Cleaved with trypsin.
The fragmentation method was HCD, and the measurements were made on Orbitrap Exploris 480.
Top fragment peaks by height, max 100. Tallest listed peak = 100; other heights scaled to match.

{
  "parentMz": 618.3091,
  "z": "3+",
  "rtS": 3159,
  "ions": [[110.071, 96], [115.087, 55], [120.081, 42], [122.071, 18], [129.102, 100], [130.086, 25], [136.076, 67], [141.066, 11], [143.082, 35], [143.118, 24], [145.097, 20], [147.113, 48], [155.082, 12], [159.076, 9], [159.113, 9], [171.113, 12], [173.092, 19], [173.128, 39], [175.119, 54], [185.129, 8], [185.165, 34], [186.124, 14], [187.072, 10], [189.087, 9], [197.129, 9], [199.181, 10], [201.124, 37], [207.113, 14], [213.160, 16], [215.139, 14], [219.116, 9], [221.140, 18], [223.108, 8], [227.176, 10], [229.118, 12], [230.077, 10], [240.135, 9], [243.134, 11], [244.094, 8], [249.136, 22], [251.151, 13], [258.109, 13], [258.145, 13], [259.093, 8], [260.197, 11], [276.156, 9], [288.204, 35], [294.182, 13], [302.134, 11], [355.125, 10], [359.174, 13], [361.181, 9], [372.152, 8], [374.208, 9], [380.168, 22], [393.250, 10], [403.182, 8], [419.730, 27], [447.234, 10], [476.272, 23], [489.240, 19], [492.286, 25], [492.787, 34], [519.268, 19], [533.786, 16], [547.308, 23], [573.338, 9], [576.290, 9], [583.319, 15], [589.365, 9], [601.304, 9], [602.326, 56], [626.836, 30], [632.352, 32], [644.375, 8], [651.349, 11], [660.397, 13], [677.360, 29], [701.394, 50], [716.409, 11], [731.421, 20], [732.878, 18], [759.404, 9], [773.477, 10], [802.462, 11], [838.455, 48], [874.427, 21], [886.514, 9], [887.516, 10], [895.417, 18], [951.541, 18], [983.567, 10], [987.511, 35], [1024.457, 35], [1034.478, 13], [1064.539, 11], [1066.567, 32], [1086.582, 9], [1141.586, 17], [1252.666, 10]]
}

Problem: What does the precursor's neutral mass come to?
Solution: By the relation M = (m/z − 1.00728) × 3, M is 1851.905 Da.

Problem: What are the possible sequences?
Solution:
1) AADNQTSVDIHVLQGER [99%]

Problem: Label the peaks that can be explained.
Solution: 110.071 (imm(H)) | 602.326 (y5) | 115.087 (a2) | 175.119 (y1) | 701.394 (y6) | 838.455 (y7) | 143.082 (b2) | 1066.567 (y9) | 626.836 (y11++) | 677.360 (y12++) | 419.730 (y7++) | 476.272 (y8++) | 489.240 (y4) | 732.878 (y13-NH3++) | 951.541 (y8) | 533.786 (y9++) | 583.319 (y10++) | 258.109 (b3) | 302.134 (internal SVD) | 355.125 (b4-NH3) | 1252.666 (y11) | 361.181 (y3) | 372.152 (b4) | 403.182 (internal TSVD)